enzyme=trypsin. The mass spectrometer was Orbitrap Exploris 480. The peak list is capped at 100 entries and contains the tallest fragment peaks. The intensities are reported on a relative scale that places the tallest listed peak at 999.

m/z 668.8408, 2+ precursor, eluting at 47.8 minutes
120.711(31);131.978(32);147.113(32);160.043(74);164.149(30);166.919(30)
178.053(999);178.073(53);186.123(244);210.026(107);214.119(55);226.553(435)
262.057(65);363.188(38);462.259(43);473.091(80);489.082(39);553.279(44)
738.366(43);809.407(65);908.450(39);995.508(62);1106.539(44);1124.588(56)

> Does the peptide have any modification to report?
No, none to report.

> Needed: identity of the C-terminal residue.
The residue is lysine (K).

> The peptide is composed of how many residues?
Its length is 12 residues.

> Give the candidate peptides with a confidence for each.
NVQSVAFEVSEK 0.99

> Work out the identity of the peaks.
147.113 y1 | 363.188 y3 | 462.259 y4 | 738.366 y6 | 809.407 y7 | 995.508 y9 | 214.119 b2 | 1106.539 y10-NH3 | 553.279 y10-H2O(2+) | 186.123 a2

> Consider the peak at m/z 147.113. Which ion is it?
The ion observed at m/z 147.113 is y1. It represents the last residue (K), charge 1+.

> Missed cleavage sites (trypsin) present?
Zero missed sites.